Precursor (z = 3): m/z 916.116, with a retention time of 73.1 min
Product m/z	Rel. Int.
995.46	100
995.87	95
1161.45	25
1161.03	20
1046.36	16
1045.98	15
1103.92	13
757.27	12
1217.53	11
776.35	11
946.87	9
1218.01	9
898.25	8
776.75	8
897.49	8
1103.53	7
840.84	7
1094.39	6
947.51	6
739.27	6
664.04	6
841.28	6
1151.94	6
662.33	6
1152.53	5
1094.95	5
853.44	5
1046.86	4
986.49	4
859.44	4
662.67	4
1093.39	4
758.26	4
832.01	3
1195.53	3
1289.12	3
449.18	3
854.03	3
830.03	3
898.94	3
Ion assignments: y7 at 897.49, y11^2+ at 662.33, y13^2+ +PM at 776.35, y14^2+ +E at 840.84, y16^2+ +PD at 946.87, y17^2+ +P at 995.46, y18^2+ +T at 1046.36, y19^2+ +D at 1103.92, y20^2+ +D at 1161.45, y21^2+ +L at 1217.53, b8 at 757.27, b12 at 1195.53, b8-H2O at 739.27, b8 iso1 at 758.26
Candidate peptides:
#1 VAAALDDTPPDEPMPDVDIRPENIR (confidence 0.90)
Theoretical neutral mass: 2745.3280 Da
Explained intensity: 48%
Bond coverage: 10 of 24
From protein: 5' DNA nuclease (A4U53_14690, A0A179BXX8)
Neutral mass: 2745.326 Da
Order not fixed by the main ion series: V1-A4, P10-D11, P13-M14, P15-D18, I19-R25

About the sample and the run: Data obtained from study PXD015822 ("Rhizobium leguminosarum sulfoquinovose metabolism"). The sample was obtained from Rhizobium cf. leguminosarum. Conditions of this sample: material: whole cell lysate; treatment: sulfoquinovose. Proteins were digested with trypsin. The peptide ions were fragmented by CID; the mass spectrometer was LTQ Orbitrap Elite. Low-resolution MS/MS; allow 0.5 m/z on fragment masses.